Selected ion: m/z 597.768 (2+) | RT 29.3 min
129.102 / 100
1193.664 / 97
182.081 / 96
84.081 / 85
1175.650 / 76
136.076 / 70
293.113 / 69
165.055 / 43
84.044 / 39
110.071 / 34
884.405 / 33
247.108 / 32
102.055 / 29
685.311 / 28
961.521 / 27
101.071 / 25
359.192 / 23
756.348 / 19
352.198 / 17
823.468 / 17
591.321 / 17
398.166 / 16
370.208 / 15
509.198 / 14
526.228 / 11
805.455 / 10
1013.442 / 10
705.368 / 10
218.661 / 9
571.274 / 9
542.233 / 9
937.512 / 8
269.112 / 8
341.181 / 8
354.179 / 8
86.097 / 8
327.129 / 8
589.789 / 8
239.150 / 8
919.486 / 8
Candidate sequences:
1. KTEPDNAQEY: 0.99
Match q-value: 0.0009
Organism: Homo sapiens
Neutral mass: 1193.521 Da
Order taken from the database: K1-E3, P4-D5
Annotation: 84.044 = immonium E-H2O, 84.081 = immonium K-NH3, 101.071 = immonium Q, 102.055 = immonium E, 136.076 = immonium Y, 182.081 = y1, 293.113 = y2-H2O, 327.129 = int. PDN, 341.181 = b3-H2O, 359.192 = b3, 398.166 = int. PDNA, 571.274 = b5, 685.311 = b6, 756.348 = b7, 884.405 = b8, 1013.442 = b9

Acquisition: Source species: Homo sapiens. Conditions of this sample: extract: MHC class I immunoprecipitated peptides. The analysis was done without digesting the sample with a protease. Mass spectrometer used: orbitrap.